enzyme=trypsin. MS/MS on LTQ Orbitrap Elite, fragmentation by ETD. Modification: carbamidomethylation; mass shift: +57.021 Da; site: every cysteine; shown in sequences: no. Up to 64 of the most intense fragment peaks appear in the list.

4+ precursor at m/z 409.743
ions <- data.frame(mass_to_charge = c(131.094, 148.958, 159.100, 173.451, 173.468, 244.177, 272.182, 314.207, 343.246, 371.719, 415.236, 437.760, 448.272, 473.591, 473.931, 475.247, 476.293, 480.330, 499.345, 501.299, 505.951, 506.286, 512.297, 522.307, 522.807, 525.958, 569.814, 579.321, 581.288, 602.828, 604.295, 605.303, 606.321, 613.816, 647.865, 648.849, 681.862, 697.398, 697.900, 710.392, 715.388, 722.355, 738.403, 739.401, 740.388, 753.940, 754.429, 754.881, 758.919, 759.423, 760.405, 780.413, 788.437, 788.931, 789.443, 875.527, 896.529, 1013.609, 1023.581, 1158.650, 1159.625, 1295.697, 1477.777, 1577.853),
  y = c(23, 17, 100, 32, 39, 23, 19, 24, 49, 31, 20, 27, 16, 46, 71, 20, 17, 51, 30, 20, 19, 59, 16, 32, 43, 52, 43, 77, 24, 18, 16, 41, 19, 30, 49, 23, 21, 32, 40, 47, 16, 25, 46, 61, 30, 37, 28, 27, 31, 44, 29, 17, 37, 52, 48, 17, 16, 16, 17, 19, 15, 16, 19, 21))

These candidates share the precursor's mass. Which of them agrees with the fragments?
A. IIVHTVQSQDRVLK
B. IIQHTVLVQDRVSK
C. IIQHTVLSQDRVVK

IIVHTVQSQDRVLK, option A. The counts of c and z ions that match are 15 for A, 4 for B and 3 for C.

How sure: 99%
Ions assigned:
z10++: 579.321
c4: 480.330
z3: 343.246
c11++: 647.865
c10++: 569.814
c12++ isotope: 697.900
c13++: 753.940
c12++: 697.398
z6++: 371.719
z4: 499.345
z1: 131.094
z2: 244.177
z7++: 415.236
z10+H: 1158.650
c9: 1023.581
c9++: 512.297
c8++: 448.272
z11+H: 1295.697